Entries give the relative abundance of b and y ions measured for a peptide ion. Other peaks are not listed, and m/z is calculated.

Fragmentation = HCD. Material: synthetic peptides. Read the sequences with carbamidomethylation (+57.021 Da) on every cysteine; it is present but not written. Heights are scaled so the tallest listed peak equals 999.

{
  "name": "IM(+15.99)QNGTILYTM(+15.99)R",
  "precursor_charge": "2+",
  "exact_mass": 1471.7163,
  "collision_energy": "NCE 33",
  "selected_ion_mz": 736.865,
  "peaks": [[175.119, 300, "y1+"], [261.127, 999, "b2+"], [322.154, 133, "y2+"], [389.185, 200, "b3+"], [423.202, 566, "y3+"], [503.228, 67, "b4+"], [560.250, 33, "b5+"], [586.265, 766, "y4+"], [699.349, 866, "y5+"], [812.433, 400, "y6+"], [913.481, 166, "y7+"], [970.503, 433, "y8+"], [1084.546, 366, "y9+"], [1212.604, 433, "y10+"]]
}

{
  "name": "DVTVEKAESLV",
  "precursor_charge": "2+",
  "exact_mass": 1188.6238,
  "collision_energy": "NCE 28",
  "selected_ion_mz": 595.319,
  "peaks": [[118.086, 549, "y1+"], [215.103, 809, "b2+"], [231.170, 270, "y2+"], [316.150, 519, "b3+"], [318.202, 50, "y3+"], [415.219, 90, "b4+"], [436.722, 30, "b8++"], [447.245, 20, "y4+"], [480.238, 60, "b9++"], [488.271, 110, "y9++"], [518.282, 50, "y5+"], [536.780, 40, "b10++"], [537.806, 20, "y10++"], [544.261, 110, "b5+"], [646.377, 240, "y6+"], [672.356, 30, "b6+"], [743.393, 90, "b7+"], [775.420, 929, "y7+"], [872.436, 280, "b8+"], [874.488, 490, "y8+"], [959.468, 689, "b9+"], [975.536, 999, "y9+"], [1072.552, 200, "b10+"]]
}

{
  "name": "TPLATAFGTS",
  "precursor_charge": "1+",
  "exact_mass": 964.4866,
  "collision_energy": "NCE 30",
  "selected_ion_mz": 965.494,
  "peaks": [[199.108, 341, "b2+"], [312.192, 708, "b3+"], [383.229, 999, "b4+"], [484.277, 658, "b5+"], [555.314, 658, "b6+"], [702.382, 240, "b7+"]]
}

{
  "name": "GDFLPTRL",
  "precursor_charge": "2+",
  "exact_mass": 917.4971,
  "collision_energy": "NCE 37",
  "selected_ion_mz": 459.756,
  "peaks": [[132.102, 30, "y1+"], [173.056, 50, "b2+"], [243.655, 50, "y4++"], [288.203, 30, "y2+"], [320.124, 70, "b3+"], [389.251, 50, "y3+"], [486.303, 999, "y4+"], [599.388, 150, "y5+"], [746.456, 50, "y6+"]]
}

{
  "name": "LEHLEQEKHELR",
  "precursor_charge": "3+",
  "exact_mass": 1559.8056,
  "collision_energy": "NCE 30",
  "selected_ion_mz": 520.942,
  "peaks": [[175.119, 160, "y1+"], [243.134, 180, "b2+"], [277.656, 360, "y4++"], [288.203, 140, "y2+"], [341.703, 100, "y5++"], [380.193, 300, "b3+"], [417.246, 200, "y3+"], [470.254, 40, "y7++"], [493.277, 100, "b4+"], [534.775, 240, "y8++"], [554.305, 460, "y4+"], [591.317, 719, "y9++"], [622.320, 40, "b5+"], [659.847, 999, "y10++"], [682.399, 80, "y5+"], [724.368, 260, "y11++"], [750.378, 20, "b6+"], [811.442, 40, "y6+"], [879.421, 100, "b7+"], [939.501, 40, "y7+"], [1068.543, 120, "y8+"]]
}

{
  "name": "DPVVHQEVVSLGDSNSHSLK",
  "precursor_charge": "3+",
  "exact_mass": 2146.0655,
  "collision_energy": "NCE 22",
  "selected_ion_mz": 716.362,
  "peaks": [[312.155, 250, "b3+"], [452.730, 250, "b8++"], [545.780, 250, "b10++"], [572.783, 500, "y11++"], [868.932, 750, "y16++"], [887.422, 250, "y8+"], [904.452, 250, "b8+"], [918.466, 250, "y17++"], [944.443, 999, "y9+"], [1144.559, 250, "y11+"]]
}

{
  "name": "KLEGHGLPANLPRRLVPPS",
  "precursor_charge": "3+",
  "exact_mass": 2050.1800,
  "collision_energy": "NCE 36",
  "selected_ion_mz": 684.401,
  "peaks": [[106.050, 21, "y1+"], [203.103, 252, "y2+"], [242.186, 105, "b2+"], [300.155, 747, "y3+"], [371.229, 95, "b3+"], [399.224, 11, "y4+"], [428.250, 42, "b4+"], [452.256, 21, "b9++"], [461.285, 11, "y8++"], [565.309, 105, "b5+"], [622.331, 21, "b6+"], [658.893, 473, "y12++"], [668.409, 21, "y6+"], [715.436, 158, "y13++"], [735.415, 95, "b7+"], [743.946, 999, "y14++"], [812.476, 326, "y15++"], [832.468, 53, "b8+"], [840.986, 683, "y16++"], [876.523, 32, "b16++"], [905.508, 631, "y17++"], [921.563, 32, "y8+"], [962.050, 337, "y18++"]]
}

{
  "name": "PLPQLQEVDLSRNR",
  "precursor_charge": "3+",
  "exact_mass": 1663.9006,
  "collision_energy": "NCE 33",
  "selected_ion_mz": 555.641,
  "peaks": [[175.119, 20, "y1+"], [211.144, 130, "b2+"], [323.193, 90, "y5++"], [430.241, 30, "y7++"], [494.762, 30, "y8++"], [558.791, 80, "y9++"], [615.333, 280, "y10++"], [645.379, 60, "y5+"], [679.363, 150, "y11++"], [727.889, 999, "y12++"], [784.431, 40, "y13++"]]
}